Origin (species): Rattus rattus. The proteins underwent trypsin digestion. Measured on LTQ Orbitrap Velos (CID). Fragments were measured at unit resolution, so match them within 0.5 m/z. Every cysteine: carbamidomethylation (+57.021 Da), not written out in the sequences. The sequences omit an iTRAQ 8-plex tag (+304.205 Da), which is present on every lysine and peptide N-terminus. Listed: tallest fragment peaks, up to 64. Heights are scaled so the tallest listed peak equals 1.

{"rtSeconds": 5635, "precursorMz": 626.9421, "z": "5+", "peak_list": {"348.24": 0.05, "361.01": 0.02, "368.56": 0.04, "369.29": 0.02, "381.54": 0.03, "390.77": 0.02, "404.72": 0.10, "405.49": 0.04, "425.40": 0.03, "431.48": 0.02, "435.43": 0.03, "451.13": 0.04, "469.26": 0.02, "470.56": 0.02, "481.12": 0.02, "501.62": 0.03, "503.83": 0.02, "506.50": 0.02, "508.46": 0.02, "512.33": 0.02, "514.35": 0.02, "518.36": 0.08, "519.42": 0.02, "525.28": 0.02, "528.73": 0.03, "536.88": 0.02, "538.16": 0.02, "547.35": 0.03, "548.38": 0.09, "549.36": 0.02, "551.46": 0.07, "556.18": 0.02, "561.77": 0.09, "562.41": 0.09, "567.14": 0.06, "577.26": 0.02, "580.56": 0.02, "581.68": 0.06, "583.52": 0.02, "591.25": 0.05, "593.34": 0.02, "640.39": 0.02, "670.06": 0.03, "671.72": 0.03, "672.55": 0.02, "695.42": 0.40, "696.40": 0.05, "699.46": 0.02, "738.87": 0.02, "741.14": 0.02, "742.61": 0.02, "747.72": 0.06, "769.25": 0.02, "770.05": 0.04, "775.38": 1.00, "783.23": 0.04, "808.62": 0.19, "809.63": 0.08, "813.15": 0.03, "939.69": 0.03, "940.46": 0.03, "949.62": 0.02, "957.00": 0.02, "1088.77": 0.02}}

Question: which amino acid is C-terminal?
Lysine, K.

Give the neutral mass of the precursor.
3129.674 Da; that is (m/z − 1.00728) times 5.

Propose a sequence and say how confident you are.
  ENFIPTIVNFSAEEISDAIREK	99%

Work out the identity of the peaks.
404.72	b_4^2
548.38	b_2
549.36	b_2 M+1
561.77	y_7^2
580.56	y_2
695.42	b_3
696.40	b_3 M+1
775.38	y_18^3
808.62	b_4
809.63	b_4 M+1